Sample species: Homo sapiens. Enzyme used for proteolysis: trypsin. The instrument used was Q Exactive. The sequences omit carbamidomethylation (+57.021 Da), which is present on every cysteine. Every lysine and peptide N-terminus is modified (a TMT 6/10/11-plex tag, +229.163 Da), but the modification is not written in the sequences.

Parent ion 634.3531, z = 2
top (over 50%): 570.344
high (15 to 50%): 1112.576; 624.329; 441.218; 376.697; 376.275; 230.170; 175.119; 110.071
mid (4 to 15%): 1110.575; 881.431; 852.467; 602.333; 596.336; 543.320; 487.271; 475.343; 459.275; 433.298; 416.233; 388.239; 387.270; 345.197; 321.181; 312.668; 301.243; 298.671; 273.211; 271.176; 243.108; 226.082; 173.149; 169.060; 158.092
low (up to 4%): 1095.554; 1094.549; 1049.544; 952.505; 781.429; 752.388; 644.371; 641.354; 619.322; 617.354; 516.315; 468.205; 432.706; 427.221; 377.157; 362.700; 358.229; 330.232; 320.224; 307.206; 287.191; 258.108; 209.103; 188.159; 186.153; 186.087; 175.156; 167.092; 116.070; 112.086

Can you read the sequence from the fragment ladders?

Precursor (2+) at m/z 634.3531: neutral mass 1266.692 Da.

Here is the y series, read from the C-terminus and starting from water plus a proton (19.018):
y1 175.119: +156.101 = R
y3 387.270: +212.151 = a gap (could be L/I + V, in either order)
y4 516.315: +129.045 = E
y5 644.371: +128.056 = Q
y6 781.429: +137.058 = H
y7 852.467: +71.038 = A
From the final y ion to the full peptide (MH+): 415.23 = a gap (could be W, or A + D, or E + G, after taking off the terminal +229.16, in either order)

b-ion series, N-terminus onward, starting at 1.007 (a proton):
b1 287.191: +286.184 = G with the terminal +229.16
b2 416.233: +129.042 = E
b3 487.271: +71.038 = A
b4 624.329: +137.058 = H
b5 752.388: +128.059 = Q
b6 881.431: +129.043 = E
Beyond the last b ion, up to the whole peptide (MH+, less water): 368.26 = a gap, left open

From these steps alone: GEAHQE{212.151}R.

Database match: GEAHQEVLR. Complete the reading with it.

- VL: calculated 212.152, observed 212.151
Peptide mass: 1266.688 Da (calculated).

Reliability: very strong
Ion assignments: immonium H = 110.071; immonium R-NH3 = 112.086; y1-NH3 = 158.092; y1 = 175.119; cleaved tag = 230.170; y2-NH3 = 271.176; b1 = 287.191; b4²⁺ = 312.668; b5²⁺ = 376.697; y3 = 387.270; a2 = 388.239; b2 = 416.233; b6-NH3²⁺ = 432.706; b6²⁺ = 441.218; a3 = 459.275; b3 = 487.271; y4 = 516.315; a4 = 596.336; b4 = 624.329; y5 = 644.371; b5 = 752.388; y6 = 781.429; y7 = 852.467; b6 = 881.431